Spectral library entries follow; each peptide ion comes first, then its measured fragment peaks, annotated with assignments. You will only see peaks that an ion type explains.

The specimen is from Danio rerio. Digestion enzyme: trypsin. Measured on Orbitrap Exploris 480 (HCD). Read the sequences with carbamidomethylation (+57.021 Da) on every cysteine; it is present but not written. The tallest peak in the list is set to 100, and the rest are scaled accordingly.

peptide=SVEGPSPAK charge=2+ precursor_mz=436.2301
129.10	14	y1-H2O
130.09	3	y1-NH3
147.11	7	y1
155.08	1	GP internal
157.10	8	PS-CO internal
159.11	100	a2
169.10	2	b2-H2O
185.09	4	PS internal
187.11	22	b2
201.12	4	y2-NH3
218.15	2	y2
229.12	1	VE internal
250.15	2	y5(2+)
297.19	3	y3-H2O
315.20	28	y3
392.72	5	y8(2+)
402.23	3	y4
481.27	1	y5-H2O
499.29	7	y5
538.30	1	y6-H2O
556.31	26	y6
667.34	20	y7-H2O
685.35	52	y7
Conf.: firm

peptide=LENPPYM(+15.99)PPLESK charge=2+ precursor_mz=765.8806
129.10	11	y1-H2O
136.08	5	Y immonium
147.11	6	y1
215.14	19	a2
226.08	6	EN-H2O internal
234.15	19	y2
243.13	22	b2
244.09	8	EN internal
357.18	16	b3
505.21	5	PPYM(+15.99) internal
539.27	13	y9(2+)
555.80	22	y10-CH4SO(2+)
587.80	100	y10(2+)
652.37	5	y6-H2O
670.38	67	y6
817.41	10	y7
980.48	4	y8
1013.54	14	y9-CH4SO
1077.53	27	y9
1110.59	16	y10-CH4SO
Conf.: firm

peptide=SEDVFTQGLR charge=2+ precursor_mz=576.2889
120.08	18	F immonium
143.12	4	GL-CO internal
171.11	4	GL internal
175.12	11	y1
187.11	18	DV-CO internal
189.09	48	a2
199.07	5	b2-H2O
215.10	4	DV internal
217.08	44	b2
245.08	6	ED internal
314.10	8	b3-H2O
332.11	100	b3
345.23	7	y3
403.18	12	a4
431.17	4	b4
473.28	10	y4
574.33	46	y5
704.37	6	y6-NH3
721.40	96	y6
820.47	24	y7
935.50	65	y8
Conf.: firm